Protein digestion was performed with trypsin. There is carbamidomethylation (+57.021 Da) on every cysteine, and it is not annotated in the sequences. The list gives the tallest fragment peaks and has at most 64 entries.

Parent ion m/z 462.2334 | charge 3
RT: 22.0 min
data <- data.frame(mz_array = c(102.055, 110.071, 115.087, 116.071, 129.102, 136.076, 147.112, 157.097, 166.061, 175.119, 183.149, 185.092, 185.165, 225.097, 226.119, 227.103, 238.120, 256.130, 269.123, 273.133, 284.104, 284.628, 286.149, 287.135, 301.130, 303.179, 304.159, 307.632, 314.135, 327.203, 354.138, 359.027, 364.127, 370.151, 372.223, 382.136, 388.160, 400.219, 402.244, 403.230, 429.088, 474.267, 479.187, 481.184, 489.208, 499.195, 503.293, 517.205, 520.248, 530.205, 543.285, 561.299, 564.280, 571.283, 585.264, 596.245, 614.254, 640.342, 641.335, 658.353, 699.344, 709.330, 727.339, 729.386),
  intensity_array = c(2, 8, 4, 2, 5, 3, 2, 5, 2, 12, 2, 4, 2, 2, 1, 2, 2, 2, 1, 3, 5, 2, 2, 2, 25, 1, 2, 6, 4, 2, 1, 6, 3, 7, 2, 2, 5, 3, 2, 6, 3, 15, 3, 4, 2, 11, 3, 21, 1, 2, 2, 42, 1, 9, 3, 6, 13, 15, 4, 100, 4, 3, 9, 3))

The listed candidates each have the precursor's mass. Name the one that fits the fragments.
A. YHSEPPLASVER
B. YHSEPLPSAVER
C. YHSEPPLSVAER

The answer is B. b and y ion matches: 9 for A, 12 for B and 9 for C.

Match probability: 99%
Marked peaks: Imm-E 102.055, Imm-H 110.071, Imm-Y 136.076, internal PS-CO 157.097, y1 175.119, internal PS 185.092, internal HS 225.097, internal EP 227.103, internal PSA-H2O 238.120, internal PSA 256.130, a2 273.133, y2-H2O 286.149, y2-NH3 287.135, b2 301.130, y2 304.159, b5 2+ 307.632, internal SEP 314.135, internal HSE 354.138, b3-H2O 370.151, b3 388.160, y3 403.230, y4 474.267, a4 489.208, b4-H2O 499.195, b4 517.205, y5-H2O 543.285, y5 561.299, b5-H2O 596.245, b5 614.254, y6-H2O 640.342, y6 658.353, a6 699.344, b6-H2O 709.330, b6 727.339